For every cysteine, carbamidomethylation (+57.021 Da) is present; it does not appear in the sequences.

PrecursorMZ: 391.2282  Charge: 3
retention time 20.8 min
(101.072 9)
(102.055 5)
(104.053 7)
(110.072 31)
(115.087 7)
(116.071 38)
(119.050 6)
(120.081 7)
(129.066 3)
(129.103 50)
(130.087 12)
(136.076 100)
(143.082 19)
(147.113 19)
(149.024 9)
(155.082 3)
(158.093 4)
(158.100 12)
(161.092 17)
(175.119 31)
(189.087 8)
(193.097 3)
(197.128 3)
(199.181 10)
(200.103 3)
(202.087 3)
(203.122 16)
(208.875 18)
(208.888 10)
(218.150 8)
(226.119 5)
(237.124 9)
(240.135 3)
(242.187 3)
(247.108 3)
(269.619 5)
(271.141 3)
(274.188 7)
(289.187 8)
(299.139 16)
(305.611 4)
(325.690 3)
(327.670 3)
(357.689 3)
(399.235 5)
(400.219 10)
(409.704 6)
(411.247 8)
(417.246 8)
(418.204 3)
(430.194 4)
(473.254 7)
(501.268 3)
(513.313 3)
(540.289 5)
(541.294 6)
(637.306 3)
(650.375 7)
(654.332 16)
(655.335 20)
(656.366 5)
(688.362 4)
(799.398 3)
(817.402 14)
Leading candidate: LLKEDGVQAAK
Conf.: very strong
Other possibilities: none close
Formula: C51H90N14O17
Calculated monoisotopic mass: 1170.6608 Da
Intensity explained: 26%
Neutral mass: 1170.663 Da
Marked peaks:
y1-H2O: 129.103
y1: 147.113
y8: 817.402
y1-NH3: 130.087
y4-NH3: 400.219
a2: 199.181
immonium Q: 101.072
y2: 218.150
y4: 417.246
y3: 289.187
y9++: 473.254
y4-H2O: 399.235
immonium E: 102.055
b6: 656.366
y7: 688.362
y8-H2O: 799.398

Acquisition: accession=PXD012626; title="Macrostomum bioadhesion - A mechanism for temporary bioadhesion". Sample origin: Macrostomum lignano. The protease used was trypsin. Acquisition details: instrument Q Exactive, fragmentation HCD.